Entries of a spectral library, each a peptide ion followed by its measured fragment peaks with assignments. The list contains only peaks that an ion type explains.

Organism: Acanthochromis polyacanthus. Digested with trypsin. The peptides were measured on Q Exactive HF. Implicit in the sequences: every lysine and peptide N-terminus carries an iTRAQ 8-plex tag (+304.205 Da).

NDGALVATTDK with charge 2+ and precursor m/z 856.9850
BEGIN PEAKS
• 305.211, 28 <intact tag>
• 419.253, 48 <b1>
• 451.316, 91 <y1>
• 534.280, 100 <b2>
• 566.341, 11 <y2>
• 591.298, 17 <b3>
• 634.343, 14 <a4>
• 662.339, 51 <b4>
• 667.390, 16 <y3>
• 747.427, 14 <a5>
• 768.443, 25 <y4>
• 775.423, 62 <b5>
• 839.475, 30 <y5>
• 874.492, 58 <b6>
• 938.549, 15 <y6>
• 945.530, 28 <b7>
• 1179.689, 15 <y9>
• 1262.650, 22 <b10>
• 1294.717, 10 <y10>
END PEAKS
How sure: 99%

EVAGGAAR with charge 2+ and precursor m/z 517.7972
BEGIN PEAKS
• 112.087, 10 <imm. R-NH3>
• 158.092, 34 <y1-NH3>
• 175.119, 100 <y1>
• 229.129, 15 <y2-NH3>
• 414.209, 9 <y5-NH3>
• 431.235, 24 <y5>
• 434.251, 67 <b1>
• 502.274, 50 <y6>
• 533.319, 25 <b2>
• 601.341, 56 <y7>
• 718.401, 10 <b5>
• 789.440, 9 <b6>
• 860.482, 9 <b7>
END PEAKS
How sure: 99%

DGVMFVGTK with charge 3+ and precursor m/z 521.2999
BEGIN PEAKS
• 104.053, 85 <imm. M>
• 129.103, 11 <int GV-CO>
• 157.097, 11 <int GV>
• 305.211, 24 <intact tag>
• 420.237, 27 <b1>
• 451.316, 68 <y1>
• 477.261, 36 <b2>
• 548.333, 27 <a3>
• 552.365, 19 <y2>
• 576.329, 97 <b3>
• 591.372, 17 <y3-H2O>
• 609.386, 62 <y3>
• 707.367, 100 <b4>
• 826.446, 17 <a5>
• 854.437, 32 <b5>
END PEAKS
How sure: 99%